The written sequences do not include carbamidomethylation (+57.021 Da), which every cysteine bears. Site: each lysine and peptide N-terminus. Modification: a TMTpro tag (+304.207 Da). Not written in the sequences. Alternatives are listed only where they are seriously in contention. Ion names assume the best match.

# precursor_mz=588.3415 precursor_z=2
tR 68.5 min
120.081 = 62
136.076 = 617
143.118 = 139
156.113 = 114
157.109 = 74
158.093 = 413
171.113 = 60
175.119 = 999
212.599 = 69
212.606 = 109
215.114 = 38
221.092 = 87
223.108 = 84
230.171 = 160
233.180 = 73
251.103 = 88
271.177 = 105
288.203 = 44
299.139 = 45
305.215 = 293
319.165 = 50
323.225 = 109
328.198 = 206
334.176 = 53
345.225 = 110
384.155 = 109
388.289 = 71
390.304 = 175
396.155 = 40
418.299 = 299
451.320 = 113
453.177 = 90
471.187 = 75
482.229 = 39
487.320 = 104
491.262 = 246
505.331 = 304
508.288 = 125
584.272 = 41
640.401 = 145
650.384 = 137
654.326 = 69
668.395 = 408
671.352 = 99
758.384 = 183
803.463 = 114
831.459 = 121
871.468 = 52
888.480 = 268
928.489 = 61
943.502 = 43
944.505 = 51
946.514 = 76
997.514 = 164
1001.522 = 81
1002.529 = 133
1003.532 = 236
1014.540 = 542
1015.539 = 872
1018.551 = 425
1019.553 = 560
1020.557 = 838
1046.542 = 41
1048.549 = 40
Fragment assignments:
ion	m/z
y1	175.119
immonium Y	136.076
y1-NH3	158.093
b3	668.395
b2	505.331
b1	418.299
intact tag	305.215
b5	888.480
y4-NH3	491.262
y3-NH3	328.198
y6	758.384
a1	390.304
a3	640.401
GL-CO internal	143.118
b3-H2O	650.384
y4	508.288
b4	831.459
a4	803.463
y3	345.225
YYG internal	384.155
y2-NH3	271.177
b2-H2O	487.320
y5	671.352
SY internal	251.103
YG internal	221.092
SY-CO internal	223.108
SYYG internal	471.187
y1-H2O	157.109
y5-NH3	654.326
GL internal	171.113
YGL internal	334.176
y2	288.203
Putative peptide: LSYYGLR
Posterior probability: 0.99
Calculated mass: 1174.6671 Da | Precursor error: +1.1 ppm | Backbone bonds with an ion: 6 of 6 | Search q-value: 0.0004 | Organism: Mus musculus | Order taken from the database: none

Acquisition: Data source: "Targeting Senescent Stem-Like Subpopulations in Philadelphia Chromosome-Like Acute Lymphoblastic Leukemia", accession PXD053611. The origin of the sample is Mus musculus. Sample details: run type: fraction series; material: leukemia cells from xenograft; health: CRLF2-rearranged Ph-like B-cell acute lymphoblastic leukemia; treatment: ruxolitinib in vivo; extract: TiO2 phosphopeptide enrichment; mixed channels: ruxolitinib 0, 3, 7, 28, 56 days in two xenograft models; fraction: 17. Enzyme used for proteolysis: trypsin. Recorded with HCD fragmentation (instrument: Q Exactive HF).